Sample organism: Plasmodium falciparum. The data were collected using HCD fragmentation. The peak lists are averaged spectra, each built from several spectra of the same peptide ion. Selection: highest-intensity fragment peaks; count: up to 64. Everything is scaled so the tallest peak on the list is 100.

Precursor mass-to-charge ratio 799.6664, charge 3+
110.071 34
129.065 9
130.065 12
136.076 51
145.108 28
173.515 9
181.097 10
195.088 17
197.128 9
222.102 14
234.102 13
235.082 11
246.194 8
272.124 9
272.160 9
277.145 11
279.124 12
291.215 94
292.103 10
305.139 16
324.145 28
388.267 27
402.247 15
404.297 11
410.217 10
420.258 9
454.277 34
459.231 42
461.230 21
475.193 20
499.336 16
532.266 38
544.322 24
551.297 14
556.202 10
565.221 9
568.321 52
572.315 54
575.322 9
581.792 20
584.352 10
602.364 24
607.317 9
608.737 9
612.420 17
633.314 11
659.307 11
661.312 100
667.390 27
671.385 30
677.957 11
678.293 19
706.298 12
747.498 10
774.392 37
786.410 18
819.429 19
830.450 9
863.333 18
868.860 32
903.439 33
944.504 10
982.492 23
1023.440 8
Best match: [iTRAQ4plex]-C[Carbamidomethyl]VGAELEYDSEHSDWHGFD, near certain, 99%
Bond coverage: 11 of 18
Ions assigned: 475.193 = y(4), 863.333 = y(7) +SDW, 565.221 = y(9)(2+) +EH, 608.737 = y(10)(2+) +S, 305.139 = b(1) +[iTRAQ4plex]-C[Carbamidomethyl], 461.230 = b(3) +VG, 532.266 = b(4) +A, 661.312 = b(5) +E, 774.392 = b(6) +L, 903.439 = b(7) +E, 868.860 = b(14)(2+), 277.145 = a(1), 633.314 = a(5), 110.071 = immonium H, 136.076 = immonium Y, 145.108 = cleaved tag